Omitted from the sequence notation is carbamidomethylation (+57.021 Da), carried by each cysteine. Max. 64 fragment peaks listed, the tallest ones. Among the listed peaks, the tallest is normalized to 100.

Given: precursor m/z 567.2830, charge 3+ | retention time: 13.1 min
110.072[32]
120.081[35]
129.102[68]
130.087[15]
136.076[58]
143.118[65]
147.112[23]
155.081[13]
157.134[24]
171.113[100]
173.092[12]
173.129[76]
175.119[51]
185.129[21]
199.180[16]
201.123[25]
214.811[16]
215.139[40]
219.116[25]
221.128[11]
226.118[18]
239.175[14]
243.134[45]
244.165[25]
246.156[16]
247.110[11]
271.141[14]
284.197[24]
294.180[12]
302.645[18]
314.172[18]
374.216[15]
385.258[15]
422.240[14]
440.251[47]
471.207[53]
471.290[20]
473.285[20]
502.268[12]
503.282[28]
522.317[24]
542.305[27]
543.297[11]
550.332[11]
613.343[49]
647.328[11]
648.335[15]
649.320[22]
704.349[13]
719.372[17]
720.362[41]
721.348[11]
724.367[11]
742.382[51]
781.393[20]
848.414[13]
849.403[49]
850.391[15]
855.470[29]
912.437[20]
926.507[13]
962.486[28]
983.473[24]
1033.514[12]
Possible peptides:
#1 TVM[+15.9949]VGNVAMGSDHPIR (very high)
Molecular formula: C70H118N22O23S2 | Mass error: +5.3 ppm | Backbone bonds with an ion: 8 of 15 | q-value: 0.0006 | Protein: 4-hydroxy-3-methylbut-2-en-1-yl diphosphate synthase (ferredoxin), chloroplastic (LOC100838320, I1IBC3) | Residues: 92-107 | Order not shown by the fragments: T1-V2, M3-V7, S11-D12, P14-I15
Fragment annotation:
ion	m/z
H immonium	110.072
a2	173.129
y1	175.119
b2	201.123
y3	385.258
b5-CH4SO	440.251
y4	522.317
y6	724.367
y7	781.393
y8	912.437
y9	983.473

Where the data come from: The biological source of the sample is Brachypodium distachyon. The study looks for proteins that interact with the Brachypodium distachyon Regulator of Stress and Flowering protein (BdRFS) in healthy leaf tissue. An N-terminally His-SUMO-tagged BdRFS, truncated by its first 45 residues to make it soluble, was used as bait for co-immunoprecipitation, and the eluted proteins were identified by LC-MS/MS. Sample conditions: material: leaf; health: healthy; extract: co-immunoprecipitation eluate, in-gel trypsin digest. Peptides were generated by digestion with trypsin. The fragmentation method was HCD, and the measurements were made on Q Exactive HF.